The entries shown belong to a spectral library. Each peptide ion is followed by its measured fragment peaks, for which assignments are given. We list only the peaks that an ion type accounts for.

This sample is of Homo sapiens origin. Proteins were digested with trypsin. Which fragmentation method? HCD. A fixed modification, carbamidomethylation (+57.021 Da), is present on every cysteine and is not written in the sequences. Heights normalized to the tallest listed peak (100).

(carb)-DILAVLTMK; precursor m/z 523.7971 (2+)
129.102 23 y1-H2O
130.086 9 y1-NH3
147.112 33 y1
197.129 7 int LT-H2O
215.139 7 int LT
244.128 10 a2
272.123 78 b2
278.152 26 y2
379.199 44 y3
385.206 24 b3
456.246 23 b4
492.283 21 y4
591.354 37 y5
662.386 100 y6
757.453 21 y7-H2O
775.468 69 y7
Est. probability: 0.99

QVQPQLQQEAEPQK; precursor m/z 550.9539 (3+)
129.103 11 y1-H2O
147.113 10 y1
200.140 10 a2
226.119 65 int QP
228.135 14 b2
242.151 14 int QL
338.186 17 b3-H2O
339.168 15 b3-NH3
356.194 54 b3
372.226 100 y3
563.297 33 b5-H2O
572.309 44 y5
581.305 49 b5
701.349 46 y6
812.381 31 y7-NH3
829.409 20 y7
Est. probability: 0.99